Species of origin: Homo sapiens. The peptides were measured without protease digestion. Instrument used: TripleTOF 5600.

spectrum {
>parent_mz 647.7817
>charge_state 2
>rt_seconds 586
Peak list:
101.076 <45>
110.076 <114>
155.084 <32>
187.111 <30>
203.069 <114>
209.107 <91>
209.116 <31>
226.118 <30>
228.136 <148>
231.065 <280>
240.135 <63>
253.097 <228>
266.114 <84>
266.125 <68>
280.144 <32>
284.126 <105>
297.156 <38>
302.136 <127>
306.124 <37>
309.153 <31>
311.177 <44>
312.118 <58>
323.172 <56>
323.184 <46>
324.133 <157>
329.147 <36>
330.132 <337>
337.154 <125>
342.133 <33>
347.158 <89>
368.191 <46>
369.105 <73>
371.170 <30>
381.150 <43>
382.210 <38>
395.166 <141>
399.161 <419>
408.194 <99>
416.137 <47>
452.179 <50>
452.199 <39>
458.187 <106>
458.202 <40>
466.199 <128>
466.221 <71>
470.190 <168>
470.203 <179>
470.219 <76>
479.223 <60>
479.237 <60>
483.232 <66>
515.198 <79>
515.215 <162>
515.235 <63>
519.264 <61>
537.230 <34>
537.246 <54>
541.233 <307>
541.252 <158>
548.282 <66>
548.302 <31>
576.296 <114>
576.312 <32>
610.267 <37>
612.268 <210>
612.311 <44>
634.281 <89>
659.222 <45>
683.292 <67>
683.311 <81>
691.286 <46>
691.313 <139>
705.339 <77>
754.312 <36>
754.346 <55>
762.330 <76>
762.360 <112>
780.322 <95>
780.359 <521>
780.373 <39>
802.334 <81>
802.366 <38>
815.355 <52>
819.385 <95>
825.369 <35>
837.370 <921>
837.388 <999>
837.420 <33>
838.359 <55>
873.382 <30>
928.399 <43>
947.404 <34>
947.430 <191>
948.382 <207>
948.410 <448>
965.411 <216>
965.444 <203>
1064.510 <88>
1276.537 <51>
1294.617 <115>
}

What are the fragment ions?
399.161: y4
470.203: y5 +A
541.233: y6 +A
683.311: y8 +AA
780.359: y9 +P
837.388: y10 +G
965.444: y11 +Q
483.232: y11 2+
1064.510: y12 +V
231.065: b2 +DD
330.132: b3 +V
458.187: b4 +Q
515.215: b5 +G
612.268: b6 +P
683.292: b7 +A
754.346: b8 +A
825.369: b9 +A
610.267: b13 2+
381.150: y4-H2O
452.179: y5-H2O
762.360: y9-H2O
819.385: y10-H2O
947.430: y11-H2O
948.410: y11-NH3
312.118: b3-H2O
203.069: a2
302.136: a3
155.084: int GP
209.107: int AH
226.118: int GPA
228.136: int VQ
240.135: int PAA
253.097: int HD
280.144: int AAH
297.156: int GPAA
311.177: int PAAA
324.133: int AHD
382.210: int VQGP
395.166: int AAHD
519.264: int PAAAAH

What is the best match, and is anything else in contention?
  DDVQGPAAAAHDAG - confident